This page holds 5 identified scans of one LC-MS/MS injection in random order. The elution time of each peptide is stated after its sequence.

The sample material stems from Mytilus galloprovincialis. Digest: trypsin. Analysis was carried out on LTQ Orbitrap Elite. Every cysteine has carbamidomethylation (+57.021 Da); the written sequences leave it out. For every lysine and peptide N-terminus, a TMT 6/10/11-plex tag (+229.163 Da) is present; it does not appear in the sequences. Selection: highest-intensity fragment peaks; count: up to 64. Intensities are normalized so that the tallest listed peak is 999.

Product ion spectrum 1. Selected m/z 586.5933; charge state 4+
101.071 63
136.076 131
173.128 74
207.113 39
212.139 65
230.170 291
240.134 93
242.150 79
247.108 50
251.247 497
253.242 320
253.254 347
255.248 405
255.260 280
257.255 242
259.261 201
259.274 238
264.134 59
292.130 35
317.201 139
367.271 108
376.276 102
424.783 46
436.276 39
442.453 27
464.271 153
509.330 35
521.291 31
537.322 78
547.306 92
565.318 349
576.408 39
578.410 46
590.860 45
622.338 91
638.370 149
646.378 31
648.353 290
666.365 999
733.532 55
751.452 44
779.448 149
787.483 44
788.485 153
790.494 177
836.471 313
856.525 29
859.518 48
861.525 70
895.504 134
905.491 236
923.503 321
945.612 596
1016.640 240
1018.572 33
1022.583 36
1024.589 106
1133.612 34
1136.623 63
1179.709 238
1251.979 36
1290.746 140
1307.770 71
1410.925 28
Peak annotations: 376.276 y_1 +K, 733.532 y_2 +K, 367.271 y_2 2+, 424.783 y_3 2+ +D, 945.612 y_4 +P, 1016.640 y_5 +A, 1179.709 y_6 +Y, 1307.770 y_7 +Q, 317.201 b_1 +S, 464.271 b_2 +F, 565.318 b_3 +T, 666.365 b_4 +T, 779.448 b_5 +I, 836.471 b_6 +G, 923.503 b_7 +S, 1290.746 y_7-NH3, 547.306 b_3-H2O, 648.353 b_4-H2O, 905.491 b_7-H2O, 1018.572 b_8-H2O, 436.276 a_2, 537.322 a_3, 638.370 a_4, 751.452 a_5, 895.504 a_7, 242.150 int. LQ, 264.134 int. QY-CO, 292.130 int. QY, 101.071 immonium Q, 136.076 immonium Y, 230.170 cleaved tag
Proposed sequence: SFTTIGSLQYAPDKK
Estimated probability: 99%
Could also be: none found
Eluted at 119.5 min

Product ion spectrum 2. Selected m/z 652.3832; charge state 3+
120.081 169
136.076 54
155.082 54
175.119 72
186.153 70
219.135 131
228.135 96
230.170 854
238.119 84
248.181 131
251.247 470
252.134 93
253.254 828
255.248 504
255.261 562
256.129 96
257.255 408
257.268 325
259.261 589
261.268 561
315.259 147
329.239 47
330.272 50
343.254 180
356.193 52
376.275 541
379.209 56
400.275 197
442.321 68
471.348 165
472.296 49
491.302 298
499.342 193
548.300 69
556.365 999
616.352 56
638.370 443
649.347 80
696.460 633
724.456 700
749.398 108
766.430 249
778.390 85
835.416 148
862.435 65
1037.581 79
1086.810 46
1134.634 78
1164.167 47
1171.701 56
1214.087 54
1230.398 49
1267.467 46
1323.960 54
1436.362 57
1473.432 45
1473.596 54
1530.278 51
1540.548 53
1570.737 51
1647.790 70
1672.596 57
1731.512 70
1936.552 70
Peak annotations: 376.275 y_1 +K, 491.302 y_2 +D, 638.370 y_3 +F, 766.430 y_4 +Q, 1037.581 y_7 +GTL, 1134.634 y_8 +P, 616.352 y_9 2+ +P, 343.254 b_1 +L, 400.275 b_2 +G, 499.342 b_3 +V, 556.365 b_4 +G, 724.456 b_6 +PA, 749.398 y_4-NH3, 1171.701 b_11-H2O, 315.259 a_1, 471.348 a_3, 696.460 a_6, 238.119 int. PGT-H2O, 252.134 int. PPG, 256.129 int. PGT, 120.081 immonium F, 230.170 cleaved tag
Proposed sequence: LGVGPAPPGTLQFDK
Estimated probability: 99%
Could also be: none found
Eluted at 137.9 min

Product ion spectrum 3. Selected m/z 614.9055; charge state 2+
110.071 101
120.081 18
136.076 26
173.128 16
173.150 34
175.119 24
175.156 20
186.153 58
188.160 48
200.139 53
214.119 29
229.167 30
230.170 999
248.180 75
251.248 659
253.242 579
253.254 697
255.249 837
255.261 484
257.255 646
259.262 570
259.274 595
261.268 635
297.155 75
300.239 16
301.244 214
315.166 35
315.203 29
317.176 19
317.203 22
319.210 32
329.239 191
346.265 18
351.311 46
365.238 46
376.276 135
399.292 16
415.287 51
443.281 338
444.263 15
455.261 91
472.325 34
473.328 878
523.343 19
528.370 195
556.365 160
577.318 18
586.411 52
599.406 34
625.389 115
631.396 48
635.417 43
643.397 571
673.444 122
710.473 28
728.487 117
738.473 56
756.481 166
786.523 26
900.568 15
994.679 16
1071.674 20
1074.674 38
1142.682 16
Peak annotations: 376.276 y_1 +K, 473.328 y_2 +P, 586.411 y_3 +I, 673.444 y_4 +S, 786.523 y_5 +I, 900.568 y_6 +N, 329.239 b_1 +V, 443.281 b_2 +N, 556.365 b_3 +I, 643.397 b_4 +S, 756.481 b_5 +I, 625.389 b_4-H2O, 738.473 b_5-H2O, 301.244 a_1, 415.287 a_2, 528.370 a_3, 728.487 a_5, 297.155 int. NIS-H2O, 315.166 int. NIS, 230.170 cleaved tag
Proposed sequence: VNISIPK
Estimated probability: 99%
Could also be: none found
Eluted at 112.8 min

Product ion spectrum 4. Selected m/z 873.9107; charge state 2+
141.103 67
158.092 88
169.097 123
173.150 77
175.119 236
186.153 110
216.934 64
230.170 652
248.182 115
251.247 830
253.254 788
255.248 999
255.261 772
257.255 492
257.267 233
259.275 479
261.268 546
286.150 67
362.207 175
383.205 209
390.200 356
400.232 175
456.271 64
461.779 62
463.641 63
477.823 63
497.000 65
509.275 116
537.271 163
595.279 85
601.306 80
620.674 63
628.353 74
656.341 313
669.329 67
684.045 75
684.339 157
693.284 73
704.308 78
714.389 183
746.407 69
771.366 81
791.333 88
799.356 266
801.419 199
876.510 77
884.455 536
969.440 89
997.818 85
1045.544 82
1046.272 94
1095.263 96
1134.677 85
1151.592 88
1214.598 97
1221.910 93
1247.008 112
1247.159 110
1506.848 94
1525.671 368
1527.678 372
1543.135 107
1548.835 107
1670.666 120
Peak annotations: 175.119 y_1 +R, 400.232 y_4 +PAG, 601.306 y_7 +GGS, 714.389 y_8 +I, 801.419 y_9 +S, 390.200 b_1 +C, 537.271 b_2 +F, 684.339 b_3 +F, 799.356 b_4 +D, 158.092 y_1-NH3, 286.150 y_3-NH3, 383.205 y_4-NH3, 884.455 y_10-CH4SO, 969.440 b_6-CH4SO, 362.207 a_1, 509.275 a_2, 656.341 a_3, 771.366 a_4, 230.170 cleaved tag
Proposed sequence: CFFDM[+15.9949]SIGGSPAGR
Estimated probability: 99%
Could also be: none found
Eluted at 119.0 min

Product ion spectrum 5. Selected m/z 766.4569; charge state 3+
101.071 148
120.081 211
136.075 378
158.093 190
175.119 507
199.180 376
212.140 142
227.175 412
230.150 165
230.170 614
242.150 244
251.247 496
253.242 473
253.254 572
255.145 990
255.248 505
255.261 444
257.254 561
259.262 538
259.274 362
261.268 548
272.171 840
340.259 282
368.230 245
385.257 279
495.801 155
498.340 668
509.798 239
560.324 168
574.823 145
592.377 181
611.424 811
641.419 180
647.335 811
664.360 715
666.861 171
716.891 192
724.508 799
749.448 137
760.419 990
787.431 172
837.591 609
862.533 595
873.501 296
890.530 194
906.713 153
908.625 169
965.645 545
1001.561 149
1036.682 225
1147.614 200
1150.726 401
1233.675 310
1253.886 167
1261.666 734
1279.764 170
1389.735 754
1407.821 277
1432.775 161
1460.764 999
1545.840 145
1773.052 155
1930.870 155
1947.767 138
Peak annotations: 175.119 y_1 +R, 272.171 y_2 +P, 385.257 y_3 +L, 498.340 y_4 +I, 611.424 y_5 +I, 724.508 y_6 +L, 837.591 y_7 +L, 908.625 y_8 +A, 965.645 y_9 +G, 1036.682 y_10 +A, 1150.726 y_11 +N, 1279.764 y_12 +E, 1407.821 y_13 +Q, 664.360 b_3 +YRD, 890.530 b_5 +LI, 509.798 b_6 2+ +Q, 1147.614 b_7 +E, 1261.666 b_8 +N, 666.861 b_9 2+ +A, 1389.735 b_10 +G, 1460.764 b_11 +A, 787.431 b_12 2+ +L, 158.093 y_1-NH3, 255.145 y_2-NH3, 368.230 y_3-NH3, 647.335 b_3-NH3, 760.419 b_4-NH3, 873.501 b_5-NH3, 1001.561 b_6-NH3, 862.533 a_5, 1233.675 a_8, 1432.775 a_11, 199.180 int. LI-CO, 227.175 int. LI, 242.150 int. IQ, 340.259 int. LLI, 101.071 immonium Q, 136.075 immonium Y, 230.170 cleaved tag
Proposed sequence: YRDLIQENAGALLIILPR
Estimated probability: 99%
Could also be: none found
Eluted at 174.3 min